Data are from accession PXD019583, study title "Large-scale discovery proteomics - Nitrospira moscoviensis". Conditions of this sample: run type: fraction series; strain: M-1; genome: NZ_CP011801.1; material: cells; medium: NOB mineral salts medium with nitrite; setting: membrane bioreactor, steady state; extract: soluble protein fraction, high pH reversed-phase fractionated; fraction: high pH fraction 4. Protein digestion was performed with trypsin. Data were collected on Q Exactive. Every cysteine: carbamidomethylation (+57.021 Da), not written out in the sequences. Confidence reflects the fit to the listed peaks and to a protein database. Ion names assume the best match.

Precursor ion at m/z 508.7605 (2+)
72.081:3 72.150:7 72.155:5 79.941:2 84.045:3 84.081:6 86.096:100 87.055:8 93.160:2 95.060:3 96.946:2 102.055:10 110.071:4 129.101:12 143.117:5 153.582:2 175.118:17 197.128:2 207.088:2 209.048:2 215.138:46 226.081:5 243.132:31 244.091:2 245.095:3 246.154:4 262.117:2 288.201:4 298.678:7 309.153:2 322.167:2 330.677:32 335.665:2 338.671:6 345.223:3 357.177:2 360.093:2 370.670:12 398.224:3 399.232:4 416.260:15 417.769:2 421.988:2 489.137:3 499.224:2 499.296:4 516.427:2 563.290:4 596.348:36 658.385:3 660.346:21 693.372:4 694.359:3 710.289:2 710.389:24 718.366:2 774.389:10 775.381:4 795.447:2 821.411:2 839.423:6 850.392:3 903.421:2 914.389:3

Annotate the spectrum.
ion	m/z
y1	175.118
y2	288.201
y3	416.260
y4	563.290
y5	660.346
y5^2	330.677
y6	774.389
y7	903.421
b2	243.132
b3	357.177
y3-NH3	399.232
y4-CH4SO	499.296
y5-CH4SO	596.348
y5-CH4SO^2	298.678
y5-NH3^2	322.167
y6-CH4SO	710.389
a2	215.138
EN-H2O internal	226.081
EN internal	244.091
PM[Oxidation] internal	245.095
Imm-E-H2O	84.045
Imm-L/I	86.096
Imm-N	87.055
Imm-E	102.055

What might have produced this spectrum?
LENPM[Oxidation]QIR (99%)

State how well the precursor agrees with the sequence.
We calculate m/z 508.7633, so the error is -5.5 ppm.

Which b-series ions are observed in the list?
b2 and b3.